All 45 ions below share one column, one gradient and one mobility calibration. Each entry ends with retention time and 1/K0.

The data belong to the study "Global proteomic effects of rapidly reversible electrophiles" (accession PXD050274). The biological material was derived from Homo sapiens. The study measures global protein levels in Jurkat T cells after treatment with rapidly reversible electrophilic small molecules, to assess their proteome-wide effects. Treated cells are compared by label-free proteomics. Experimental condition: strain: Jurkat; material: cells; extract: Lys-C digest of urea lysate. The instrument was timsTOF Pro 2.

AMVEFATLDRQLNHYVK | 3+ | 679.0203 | 35.9 min | 0.908
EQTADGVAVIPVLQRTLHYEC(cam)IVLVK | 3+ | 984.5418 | 45.5 min | 1.155
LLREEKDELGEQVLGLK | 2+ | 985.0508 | 31.2 min | 1.171
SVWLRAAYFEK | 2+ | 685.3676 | 33.1 min | 0.990
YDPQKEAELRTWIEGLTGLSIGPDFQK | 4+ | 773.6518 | 49.1 min | 0.979
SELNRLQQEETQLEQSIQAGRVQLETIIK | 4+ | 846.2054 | 47.4 min | 1.002
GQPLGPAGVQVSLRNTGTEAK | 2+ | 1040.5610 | 28.4 min | 1.261
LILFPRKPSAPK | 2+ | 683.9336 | 26.0 min | 0.996
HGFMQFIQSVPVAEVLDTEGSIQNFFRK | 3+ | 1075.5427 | 53.0 min | 1.220
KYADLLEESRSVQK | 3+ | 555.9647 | 25.1 min | 0.854
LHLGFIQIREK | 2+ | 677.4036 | 31.8 min | 1.001
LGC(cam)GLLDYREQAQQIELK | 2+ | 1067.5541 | 35.1 min | 1.259
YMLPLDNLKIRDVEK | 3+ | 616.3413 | 35.1 min | 0.856
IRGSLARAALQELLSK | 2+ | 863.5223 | 36.5 min | 1.097
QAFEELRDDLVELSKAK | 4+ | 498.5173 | 40.0 min | 0.769
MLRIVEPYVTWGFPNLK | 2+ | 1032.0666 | 45.0 min | 1.195
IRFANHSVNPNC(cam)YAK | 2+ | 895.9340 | 22.9 min | 1.090
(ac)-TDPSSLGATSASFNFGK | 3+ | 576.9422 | 25.0 min | 0.820
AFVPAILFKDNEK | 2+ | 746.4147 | 37.1 min | 1.048
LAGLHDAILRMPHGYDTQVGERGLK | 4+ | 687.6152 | 30.7 min | 0.937
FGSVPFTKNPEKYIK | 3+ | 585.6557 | 28.7 min | 0.845
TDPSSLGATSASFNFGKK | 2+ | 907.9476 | 29.8 min | 1.189
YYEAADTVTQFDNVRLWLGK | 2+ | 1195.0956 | 43.4 min | 1.270
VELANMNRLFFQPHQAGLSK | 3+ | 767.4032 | 35.8 min | 0.973
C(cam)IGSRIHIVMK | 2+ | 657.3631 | 24.1 min | 0.986
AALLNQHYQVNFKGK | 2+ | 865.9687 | 26.5 min | 1.092
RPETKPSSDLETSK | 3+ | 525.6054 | 14.2 min | 0.792
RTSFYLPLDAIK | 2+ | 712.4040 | 37.8 min | 0.994
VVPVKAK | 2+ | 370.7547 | 12.8 min | 0.713
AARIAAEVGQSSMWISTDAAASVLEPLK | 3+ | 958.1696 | 44.2 min | 1.169
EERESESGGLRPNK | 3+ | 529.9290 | 13.3 min | 0.788
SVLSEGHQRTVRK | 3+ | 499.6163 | 13.4 min | 0.752
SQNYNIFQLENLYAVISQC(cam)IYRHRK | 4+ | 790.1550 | 48.0 min | 0.927
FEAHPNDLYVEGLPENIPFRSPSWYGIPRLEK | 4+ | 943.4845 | 42.4 min | 1.088
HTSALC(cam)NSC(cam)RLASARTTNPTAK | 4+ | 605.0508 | 18.7 min | 0.864
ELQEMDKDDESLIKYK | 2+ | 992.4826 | 27.3 min | 1.139
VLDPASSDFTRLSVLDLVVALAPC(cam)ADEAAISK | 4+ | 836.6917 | 56.6 min | 1.024
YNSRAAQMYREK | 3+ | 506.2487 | 16.2 min | 0.767
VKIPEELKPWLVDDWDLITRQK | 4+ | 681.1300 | 44.0 min | 0.924
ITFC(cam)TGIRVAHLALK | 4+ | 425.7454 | 33.6 min | 0.758
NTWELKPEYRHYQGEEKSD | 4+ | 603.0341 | 23.7 min | 0.874
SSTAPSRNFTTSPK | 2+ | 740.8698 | 17.6 min | 1.014
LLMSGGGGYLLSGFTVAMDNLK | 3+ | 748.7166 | 52.6 min | 1.007
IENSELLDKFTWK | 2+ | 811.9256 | 36.9 min | 1.041
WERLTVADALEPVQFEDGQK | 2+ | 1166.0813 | 39.3 min | 1.223